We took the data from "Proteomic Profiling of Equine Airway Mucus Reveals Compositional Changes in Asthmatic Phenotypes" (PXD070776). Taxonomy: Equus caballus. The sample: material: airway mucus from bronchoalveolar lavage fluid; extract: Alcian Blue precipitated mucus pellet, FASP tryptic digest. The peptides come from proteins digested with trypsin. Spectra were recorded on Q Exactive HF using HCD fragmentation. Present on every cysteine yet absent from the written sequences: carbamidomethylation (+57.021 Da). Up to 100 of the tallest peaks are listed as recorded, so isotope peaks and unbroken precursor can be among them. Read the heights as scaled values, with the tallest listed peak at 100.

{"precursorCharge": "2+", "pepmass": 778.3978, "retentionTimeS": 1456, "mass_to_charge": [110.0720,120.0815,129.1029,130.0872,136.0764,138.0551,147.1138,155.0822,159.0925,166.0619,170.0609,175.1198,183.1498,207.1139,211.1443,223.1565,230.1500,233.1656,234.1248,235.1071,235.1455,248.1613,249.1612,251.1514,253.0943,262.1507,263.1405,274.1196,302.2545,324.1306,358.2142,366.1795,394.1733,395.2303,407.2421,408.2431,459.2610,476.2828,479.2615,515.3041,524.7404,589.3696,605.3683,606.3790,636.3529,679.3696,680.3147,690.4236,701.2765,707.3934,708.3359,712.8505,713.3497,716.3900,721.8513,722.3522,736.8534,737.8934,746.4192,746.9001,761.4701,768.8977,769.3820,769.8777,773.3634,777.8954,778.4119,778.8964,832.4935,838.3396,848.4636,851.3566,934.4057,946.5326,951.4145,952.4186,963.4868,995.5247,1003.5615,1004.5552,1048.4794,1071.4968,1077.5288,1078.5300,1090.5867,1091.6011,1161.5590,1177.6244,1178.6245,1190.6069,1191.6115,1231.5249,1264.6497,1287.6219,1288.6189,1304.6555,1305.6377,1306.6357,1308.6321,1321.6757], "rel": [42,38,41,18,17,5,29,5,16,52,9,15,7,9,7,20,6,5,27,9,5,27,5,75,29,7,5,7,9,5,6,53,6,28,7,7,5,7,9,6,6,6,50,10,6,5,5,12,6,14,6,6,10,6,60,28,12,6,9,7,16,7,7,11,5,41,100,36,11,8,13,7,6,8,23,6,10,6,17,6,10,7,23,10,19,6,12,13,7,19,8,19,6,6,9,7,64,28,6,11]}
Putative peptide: IHDINDNEPIFTK (confidence 0.99)
Monoisotopic mass: 1554.7678 Da
Precursor mass error: +8.5 ppm
Explained intensity: 56%
Neutral mass: 1554.781 Da
Residues whose order the peaks leave open: N7-E8
Peak annotations: Imm-H (110.0720), Imm-F (120.0815), y1-H2O (129.1029), y1-NH3 (130.0872), y1 (147.1138), internal PI-CO (183.1498), internal PI (211.1443), a2 (223.1565), y2-H2O (230.1500), y2 (248.1613), b2 (251.1514), internal HD (253.0943), internal PIF (358.2142), b3 (366.1795), y3 (395.2303), internal PIFT (459.2610), b4 (479.2615), b9++ (524.7404), y5 (605.3683), b6 (708.3359), y12-H2O++ (712.8505), y12-NH3++ (713.3497), y6-H2O (716.3900), y12++ (721.8513), y12++ isotope (722.3522), parent-H2O++ (769.3820), parent-NH3++ (769.8777), y7 (848.4636), b8-NH3 (934.4057), b8 (951.4145), b8 isotope (952.4186), y8 (963.4868), b9 (1048.4794), y9 (1077.5288), y9 isotope (1078.5300), b10 (1161.5590), y10 (1190.6069), y10 isotope (1191.6115), y11-H2O (1287.6219), y11-NH3 (1288.6189), y11 (1305.6377), y11 isotope (1306.6357), b11 (1308.6321)